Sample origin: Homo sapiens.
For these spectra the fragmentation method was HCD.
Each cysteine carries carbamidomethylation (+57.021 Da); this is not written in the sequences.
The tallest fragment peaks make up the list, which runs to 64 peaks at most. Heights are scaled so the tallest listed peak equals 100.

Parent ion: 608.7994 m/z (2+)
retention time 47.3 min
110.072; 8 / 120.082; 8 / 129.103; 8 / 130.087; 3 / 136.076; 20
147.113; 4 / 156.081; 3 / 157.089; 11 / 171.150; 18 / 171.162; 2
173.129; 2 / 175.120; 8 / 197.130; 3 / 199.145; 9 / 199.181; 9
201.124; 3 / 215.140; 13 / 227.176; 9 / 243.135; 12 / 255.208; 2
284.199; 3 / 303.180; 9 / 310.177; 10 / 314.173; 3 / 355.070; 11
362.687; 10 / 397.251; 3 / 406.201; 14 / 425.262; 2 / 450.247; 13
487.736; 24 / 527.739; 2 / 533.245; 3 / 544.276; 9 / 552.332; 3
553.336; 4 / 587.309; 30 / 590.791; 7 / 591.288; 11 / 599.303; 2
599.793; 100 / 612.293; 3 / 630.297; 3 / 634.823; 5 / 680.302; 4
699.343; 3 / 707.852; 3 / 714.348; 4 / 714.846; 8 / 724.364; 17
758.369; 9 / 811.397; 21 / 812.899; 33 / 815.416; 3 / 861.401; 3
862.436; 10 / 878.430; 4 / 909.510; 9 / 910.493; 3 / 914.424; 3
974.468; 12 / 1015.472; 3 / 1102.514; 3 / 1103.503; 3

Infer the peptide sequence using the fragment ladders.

The precursor appears at m/z 608.7994 with charge 2+; its neutral mass is 1215.584 Da.

Beginning at water plus a proton (19.018), read the y ions from the C-terminus:
y1 175.120: +156.102 = R
y2 303.180: +128.060 = Q
y3 450.247: +147.067 = F
y4 587.309: +137.062 = H
y5 724.364: +137.055 = H
y6 811.397: +87.033 = S
y7 974.468: +163.071 = Y
Whole peptide (MH+) minus the last y ion: 242.12 = maybe E + L/I, or K + N; order not shown

b series read N-terminus first; origin at a proton (1.007):
b2 243.135: +242.128 = maybe E + L/I, or K + N; order not shown
b3 406.201: +163.066 = Y
b5 630.297: +224.096 = maybe H + S; order not shown
b7 914.424: +284.127 = maybe F + H; order not shown
Gap from the last b ion to MH+ - H2O: 284.16 = maybe Q + R; order not shown

What the steps support is <242.128>YSHHFQR; they leave the rest open.

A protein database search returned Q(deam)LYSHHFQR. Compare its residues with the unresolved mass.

Q(deam)L weighs 242.127, for the gap of 242.128.
Whole peptide: calculated 1215.579 Da, measured 1215.584.

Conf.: 99%
What each peak is:
- imm H, 110.072
- imm F, 120.082
- imm Y, 136.076
- y1, 175.120
- a2, 215.140
- b2, 243.135
- y2, 303.180
- y5²⁺, 362.687
- b3, 406.201
- y3, 450.247
- y7²⁺, 487.736
- y8²⁺, 544.276
- y4, 587.309
- precursor-H2O²⁺, 599.793
- b5, 630.297
- y5, 724.364
- y6, 811.397
- b7, 914.424
- y7, 974.468